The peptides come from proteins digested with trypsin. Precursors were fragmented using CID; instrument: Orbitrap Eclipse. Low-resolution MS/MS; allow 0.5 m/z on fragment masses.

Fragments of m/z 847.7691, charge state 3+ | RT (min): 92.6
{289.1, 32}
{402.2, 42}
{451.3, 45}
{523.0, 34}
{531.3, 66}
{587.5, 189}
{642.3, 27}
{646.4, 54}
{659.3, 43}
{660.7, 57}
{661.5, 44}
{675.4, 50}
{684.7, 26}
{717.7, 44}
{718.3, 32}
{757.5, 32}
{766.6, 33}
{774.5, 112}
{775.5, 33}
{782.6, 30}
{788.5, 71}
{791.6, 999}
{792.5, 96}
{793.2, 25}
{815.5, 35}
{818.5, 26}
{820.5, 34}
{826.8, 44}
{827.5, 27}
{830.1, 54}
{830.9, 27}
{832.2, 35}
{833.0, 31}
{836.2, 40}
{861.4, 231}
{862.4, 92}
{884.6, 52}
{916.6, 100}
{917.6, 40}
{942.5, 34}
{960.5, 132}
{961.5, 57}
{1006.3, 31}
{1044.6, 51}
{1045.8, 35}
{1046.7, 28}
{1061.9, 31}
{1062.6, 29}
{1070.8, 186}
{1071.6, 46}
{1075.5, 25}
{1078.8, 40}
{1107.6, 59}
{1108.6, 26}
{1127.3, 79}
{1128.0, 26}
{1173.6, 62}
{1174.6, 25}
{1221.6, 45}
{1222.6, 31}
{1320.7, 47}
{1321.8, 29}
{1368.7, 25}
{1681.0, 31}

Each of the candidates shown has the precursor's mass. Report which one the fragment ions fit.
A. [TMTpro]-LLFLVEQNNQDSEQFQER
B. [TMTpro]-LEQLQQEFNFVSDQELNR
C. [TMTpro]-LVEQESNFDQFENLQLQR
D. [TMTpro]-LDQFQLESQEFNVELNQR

It's B: [TMTpro]-LEQLQQEFNFVSDQELNR. Compare the matched b and y ions: 6 for A, 19 for B, 4 for C and 3 for D.

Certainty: 99%
Peaks accounted for:
289.1 y2
402.2 y3
531.3 y4
587.5 b7^2
642.3 y5-NH3
659.3 y5
675.4 b3
774.5 y6
775.5 y6 iso1
788.5 b4
791.6 b10^2
861.4 y7
862.4 y7 iso1
884.6 b12^2
916.6 b5
917.6 b5 iso1
960.5 y8
961.5 y8 iso1
1044.6 b6
1045.8 b6 iso1
1062.6 y17^2
1070.8 b15^2
1107.6 y9
1108.6 y9 iso1
1127.3 b16^2
1173.6 b7
1174.6 b7 iso1
1221.6 y10
1222.6 y10 iso1
1320.7 b8
1321.8 b8 iso1
1368.7 y11
1681.0 b11